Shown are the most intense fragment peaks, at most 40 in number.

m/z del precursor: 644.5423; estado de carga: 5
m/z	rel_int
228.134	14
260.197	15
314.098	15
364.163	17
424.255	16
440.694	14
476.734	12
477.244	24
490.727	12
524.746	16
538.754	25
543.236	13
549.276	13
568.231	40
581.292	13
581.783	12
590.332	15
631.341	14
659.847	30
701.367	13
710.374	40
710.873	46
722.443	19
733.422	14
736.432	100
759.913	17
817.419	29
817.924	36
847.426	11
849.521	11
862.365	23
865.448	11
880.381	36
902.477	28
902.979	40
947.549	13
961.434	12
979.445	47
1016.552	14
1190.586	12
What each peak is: y2 +IK = 260.197, y6 = 736.432, y7 +I = 849.521, y11 2+ = 631.341, y12 2+ +G = 659.847, y13 2+ +T = 710.374, y14 2+ +V = 759.913, y15 2+ +D = 817.419, y17 2+ +GL = 902.477, b5 = 568.231, b8 +PNT = 880.381, b8 2+ = 440.694, b9 +V = 979.445, b10 2+ +P = 538.754, y13-H2O 2+ = 701.367, y16-NH3 2+ = 865.448, b3-H2O = 314.098, b8-H2O = 862.365, b9-H2O = 961.434, PHE internal = 364.163, IPHE internal = 477.244, PHELI internal = 590.332, y13 2+ M+1 = 710.873, y15 2+ M+1 = 817.924, y17 2+ M+1 = 902.979
Match: DSEVHPNTVPIILGLDVTGSMGHIPHELIK, 90%
Monoisotopic mass: 3217.6805 Da; Bond coverage: 13 of 29; Observed mass: 3217.675 Da; Order not shown by the fragments: D1-H5, P6-T8, G14-L15, S20-H23, P25-L28, I29-K30

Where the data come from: The sample was taken from Flavobacterium sp. F52. Sample details: strain: DSM2064 (UW101); material: whole cells; medium: minimal A medium with xyloglucan. The proteins underwent trypsin digestion. Instrument used: Orbitrap Fusion.